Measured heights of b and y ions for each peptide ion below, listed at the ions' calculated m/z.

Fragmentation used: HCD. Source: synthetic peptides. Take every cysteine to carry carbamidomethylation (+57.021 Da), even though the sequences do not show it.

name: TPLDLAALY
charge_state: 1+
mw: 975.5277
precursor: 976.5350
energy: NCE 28
peak_list:
- {mz: 199.108, intensity: 40, assignment: "b2"}
- {mz: 295.165, intensity: 30, assignment: "y2"}
- {mz: 312.192, intensity: 80, assignment: "b3"}
- {mz: 427.219, intensity: 490, assignment: "b4"}
- {mz: 540.303, intensity: 460, assignment: "b5"}
- {mz: 550.324, intensity: 10, assignment: "y5"}
- {mz: 611.340, intensity: 720, assignment: "b6"}
- {mz: 682.377, intensity: 1000, assignment: "b7"}
- {mz: 795.461, intensity: 420, assignment: "b8"}
- {mz: 875.487, intensity: 20, assignment: "y8"}

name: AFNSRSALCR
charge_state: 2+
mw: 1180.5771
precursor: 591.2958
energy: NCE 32
peak_list:
- {mz: 175.119, intensity: 1000, assignment: "y1"}
- {mz: 219.113, intensity: 360, assignment: "b2"}
- {mz: 333.156, intensity: 160, assignment: "b3"}
- {mz: 335.150, intensity: 150, assignment: "y2"}
- {mz: 425.222, intensity: 170, assignment: "y7^2"}
- {mz: 448.234, intensity: 110, assignment: "y3"}
- {mz: 482.243, intensity: 80, assignment: "y8^2"}
- {mz: 519.271, intensity: 170, assignment: "y4"}
- {mz: 555.777, intensity: 80, assignment: "y9^2"}
- {mz: 576.289, intensity: 280, assignment: "b5"}
- {mz: 606.303, intensity: 590, assignment: "y5"}
- {mz: 734.358, intensity: 130, assignment: "b7"}
- {mz: 847.442, intensity: 510, assignment: "b8"}
- {mz: 1007.473, intensity: 320, assignment: "b9"}

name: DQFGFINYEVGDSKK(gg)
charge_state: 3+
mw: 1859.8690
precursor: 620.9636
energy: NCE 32
peak_list:
- {mz: 244.093, intensity: 660, assignment: "b2"}
- {mz: 261.156, intensity: 210, assignment: "y1"}
- {mz: 296.158, intensity: 20, assignment: "y4^2"}
- {mz: 389.251, intensity: 120, assignment: "y2"}
- {mz: 391.161, intensity: 70, assignment: "b3"}
- {mz: 448.183, intensity: 100, assignment: "b4"}
- {mz: 476.283, intensity: 400, assignment: "y3"}
- {mz: 520.256, intensity: 30, assignment: "y8^2"}
- {mz: 591.310, intensity: 310, assignment: "y4"}
- {mz: 595.251, intensity: 190, assignment: "b5"}
- {mz: 648.331, intensity: 1000, assignment: "y5"}
- {mz: 708.335, intensity: 110, assignment: "b6"}
- {mz: 747.400, intensity: 710, assignment: "y6"}
- {mz: 822.378, intensity: 130, assignment: "b7"}
- {mz: 876.442, intensity: 250, assignment: "y7"}
- {mz: 985.441, intensity: 90, assignment: "b8"}
- {mz: 1039.505, intensity: 170, assignment: "y8"}
- {mz: 1114.484, intensity: 40, assignment: "b9"}
- {mz: 1153.548, intensity: 160, assignment: "y9"}

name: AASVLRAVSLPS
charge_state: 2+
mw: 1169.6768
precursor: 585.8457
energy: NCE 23
peak_list:
- {mz: 143.081, intensity: 10, assignment: "b2"}
- {mz: 203.103, intensity: 1000, assignment: "y2"}
- {mz: 316.187, intensity: 50, assignment: "y3"}
- {mz: 403.219, intensity: 30, assignment: "y4"}
- {mz: 428.256, intensity: 20, assignment: "b9^2"}
- {mz: 484.798, intensity: 20, assignment: "b10^2"}
- {mz: 729.425, intensity: 10, assignment: "y7"}
- {mz: 768.473, intensity: 70, assignment: "b8"}
- {mz: 842.509, intensity: 20, assignment: "y8"}
- {mz: 855.505, intensity: 50, assignment: "b9"}
- {mz: 968.589, intensity: 520, assignment: "b10"}
- {mz: 1028.610, intensity: 10, assignment: "y10"}

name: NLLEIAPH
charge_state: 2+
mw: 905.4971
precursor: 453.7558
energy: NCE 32
peak_list:
- {mz: 156.077, intensity: 300, assignment: "y1"}
- {mz: 228.134, intensity: 220, assignment: "b2"}
- {mz: 253.130, intensity: 1000, assignment: "y2"}
- {mz: 324.167, intensity: 170, assignment: "y3"}
- {mz: 340.192, intensity: 20, assignment: "y6^2"}
- {mz: 341.218, intensity: 100, assignment: "b3"}
- {mz: 437.251, intensity: 110, assignment: "y4"}
- {mz: 470.261, intensity: 10, assignment: "b4"}
- {mz: 566.293, intensity: 160, assignment: "y5"}
- {mz: 679.377, intensity: 180, assignment: "y6"}

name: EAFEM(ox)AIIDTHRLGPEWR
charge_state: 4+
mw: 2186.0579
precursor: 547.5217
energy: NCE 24
peak_list:
- {mz: 175.119, intensity: 30, assignment: "y1"}
- {mz: 201.087, intensity: 76, assignment: "b2"}
- {mz: 361.198, intensity: 61, assignment: "y2"}
- {mz: 384.540, intensity: 151, assignment: "y9^3"}
- {mz: 422.883, intensity: 106, assignment: "y10^3"}
- {mz: 457.254, intensity: 30, assignment: "y7^2"}
- {mz: 460.577, intensity: 273, assignment: "y11^3"}
- {mz: 498.272, intensity: 273, assignment: "y12^3"}
- {mz: 515.257, intensity: 91, assignment: "b13^3"}
- {mz: 521.951, intensity: 712, assignment: "y13^3"}
- {mz: 525.783, intensity: 121, assignment: "y8^2"}
- {mz: 570.963, intensity: 818, assignment: "y14^3"}
- {mz: 576.307, intensity: 167, assignment: "y9^2"}
- {mz: 587.294, intensity: 45, assignment: "y4"}
- {mz: 613.977, intensity: 758, assignment: "y15^3"}
- {mz: 624.233, intensity: 15, assignment: "b5"}
- {mz: 633.821, intensity: 515, assignment: "y10^2"}
- {mz: 663.000, intensity: 879, assignment: "y16^3"}
- {mz: 686.679, intensity: 76, assignment: "y17^3"}
- {mz: 690.363, intensity: 1000, assignment: "y11^2"}
- {mz: 695.271, intensity: 76, assignment: "b6"}
- {mz: 746.905, intensity: 151, assignment: "y12^2"}
- {mz: 782.423, intensity: 121, assignment: "y13^2"}
- {mz: 808.355, intensity: 30, assignment: "b7"}
- {mz: 855.941, intensity: 45, assignment: "y14^2"}